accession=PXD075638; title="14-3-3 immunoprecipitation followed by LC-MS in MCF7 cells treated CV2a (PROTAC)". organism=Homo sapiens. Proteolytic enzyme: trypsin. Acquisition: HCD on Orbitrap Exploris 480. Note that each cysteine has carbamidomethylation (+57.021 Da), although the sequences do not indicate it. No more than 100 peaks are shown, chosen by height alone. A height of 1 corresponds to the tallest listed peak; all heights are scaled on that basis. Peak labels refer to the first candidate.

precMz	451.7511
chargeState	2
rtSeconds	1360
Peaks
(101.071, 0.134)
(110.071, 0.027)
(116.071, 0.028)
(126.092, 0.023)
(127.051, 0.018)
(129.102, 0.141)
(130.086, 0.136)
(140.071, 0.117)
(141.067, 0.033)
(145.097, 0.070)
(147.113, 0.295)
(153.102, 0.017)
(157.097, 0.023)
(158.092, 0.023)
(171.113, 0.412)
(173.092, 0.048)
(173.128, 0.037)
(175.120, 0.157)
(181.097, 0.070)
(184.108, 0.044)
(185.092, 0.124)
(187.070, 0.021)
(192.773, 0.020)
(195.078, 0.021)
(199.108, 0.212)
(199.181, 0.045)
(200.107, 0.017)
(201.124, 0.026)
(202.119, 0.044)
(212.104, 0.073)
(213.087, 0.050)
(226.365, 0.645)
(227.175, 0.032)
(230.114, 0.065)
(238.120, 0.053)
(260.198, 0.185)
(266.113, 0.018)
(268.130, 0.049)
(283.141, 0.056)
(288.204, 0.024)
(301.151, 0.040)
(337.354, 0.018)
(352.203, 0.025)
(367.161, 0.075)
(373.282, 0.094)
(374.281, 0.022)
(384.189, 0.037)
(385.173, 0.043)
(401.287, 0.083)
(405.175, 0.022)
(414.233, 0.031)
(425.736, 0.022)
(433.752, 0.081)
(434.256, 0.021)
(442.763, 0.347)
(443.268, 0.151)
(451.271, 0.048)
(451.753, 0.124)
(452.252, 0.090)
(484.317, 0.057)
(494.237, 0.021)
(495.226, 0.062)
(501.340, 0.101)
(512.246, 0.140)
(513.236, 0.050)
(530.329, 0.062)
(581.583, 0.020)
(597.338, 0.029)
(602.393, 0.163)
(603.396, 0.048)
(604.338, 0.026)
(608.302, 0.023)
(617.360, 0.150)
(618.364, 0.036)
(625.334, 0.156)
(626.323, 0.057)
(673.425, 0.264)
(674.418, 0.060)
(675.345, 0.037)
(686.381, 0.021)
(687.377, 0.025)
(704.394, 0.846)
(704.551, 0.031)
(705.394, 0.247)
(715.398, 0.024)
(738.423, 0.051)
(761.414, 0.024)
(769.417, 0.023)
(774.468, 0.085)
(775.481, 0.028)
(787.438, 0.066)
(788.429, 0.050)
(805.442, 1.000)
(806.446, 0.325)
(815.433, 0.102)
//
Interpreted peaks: y7 (805.442), y6 (704.394), a2 (171.113), y7 isotope (806.446), y6 isotope (705.394), b2 (199.108), y1 (175.120), y5 (617.360), p++ (451.753), p++ isotope (452.252), y3 (401.287), b2-H2O (181.097), y7-H2O (787.438), y4 (530.329), b3-H2O (268.130), y5 isotope (618.364), y2 (288.204), y1-NH3 (158.092), y6-H2O (686.381)
Sequence: PTSSELLR - 0.99
Mods: none | Molecular formula: C38H67N11O14 | Precursor mass error: +0.8 ppm | Bond coverage: 7 of 7 | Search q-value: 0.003 | Protein: Protein FAM83B (FAM83B, Q5T0W9) | Order taken from the database: none